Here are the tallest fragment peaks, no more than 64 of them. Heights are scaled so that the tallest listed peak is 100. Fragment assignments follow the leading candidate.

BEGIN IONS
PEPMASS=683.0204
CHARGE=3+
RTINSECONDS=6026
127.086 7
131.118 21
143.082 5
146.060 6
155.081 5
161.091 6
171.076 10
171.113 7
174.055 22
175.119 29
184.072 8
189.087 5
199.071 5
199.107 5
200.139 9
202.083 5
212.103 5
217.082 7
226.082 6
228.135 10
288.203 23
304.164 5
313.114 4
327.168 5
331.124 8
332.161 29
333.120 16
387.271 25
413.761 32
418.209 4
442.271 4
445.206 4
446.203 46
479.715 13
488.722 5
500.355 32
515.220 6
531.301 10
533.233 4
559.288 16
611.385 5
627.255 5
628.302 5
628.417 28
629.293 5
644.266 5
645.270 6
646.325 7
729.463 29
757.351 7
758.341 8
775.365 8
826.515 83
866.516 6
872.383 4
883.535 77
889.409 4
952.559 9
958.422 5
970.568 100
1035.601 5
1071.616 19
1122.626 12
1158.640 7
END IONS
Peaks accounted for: y(1) = 175.12; y(2) = 288.20; y(3) = 387.27; y(4) = 500.36; y(5) = 628.42; y(6) = 729.46; y(7) = 826.52; y(7)²⁺ = 413.76; y(8) = 883.54; y(8)²⁺ = 442.27; y(9) = 970.57; y(10) = 1071.62; y(11) = 1158.64; b(2) = 332.16; b(3) = 446.20; b(4) = 559.29; b(5) = 646.33; b(6) = 775.37; b(7) = 889.41; y(5)-NH3 = 611.39; y(8)-NH3 = 866.52; y(9)-H2O = 952.56; b(5)-NH3 = 629.29; b(6)-H2O = 757.35; b(6)-NH3 = 758.34; b(7)-NH3 = 872.38; b(8)-H2O = 958.42; a(2) = 304.16; a(3) = 418.21; int(GP-CO) = 127.09; int(GP) = 155.08; int(ST-CO) = 161.09; int(ST-H2O) = 171.08; int(PT-CO) = 171.11; int(NS-H2O) = 184.07; int(ST) = 189.09; int(SE-H2O) = 199.07; int(PT) = 199.11; int(NL-CO) = 200.14; int(NS) = 202.08; int(SE) = 217.08; int(NL) = 228.14; int(SEN-H2O) = 313.11; int(PTQ) = 327.17; int(SEN) = 331.12; int(W(+31.99)N) = 333.12; int(W(+31.99)NLS) = 533.23
Peptide call: IW(+31.99)NLSENSTSGPTQLVLR (0.90)
Elemental formula: C88H143N25O31 | Calculated monoisotopic mass: 2046.0382 Da | Error: +0.6 ppm | Matched intensity: 85% | Cleavages seen: 16 of 17 | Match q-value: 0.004 | Protein: F-box-like/WD repeat-containing protein TBL1XR1 (Tbl1xr1, Q8BHJ5)

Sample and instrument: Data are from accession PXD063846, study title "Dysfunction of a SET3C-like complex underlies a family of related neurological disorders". The sample under study is from Mus musculus. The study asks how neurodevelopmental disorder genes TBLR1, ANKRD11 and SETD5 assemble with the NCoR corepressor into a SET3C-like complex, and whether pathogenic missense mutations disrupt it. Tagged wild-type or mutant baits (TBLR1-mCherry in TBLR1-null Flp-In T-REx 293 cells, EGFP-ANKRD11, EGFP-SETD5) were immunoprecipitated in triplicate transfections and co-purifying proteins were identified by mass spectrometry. Recorded for this sample: strain: Flp-In T-REx 293; material: cells; genotype: TBLR1 knockout; treatment: bait: wild-type TBLR1-mCherry. The proteins had been digested by trypsin. Fragment ions were generated by HCD.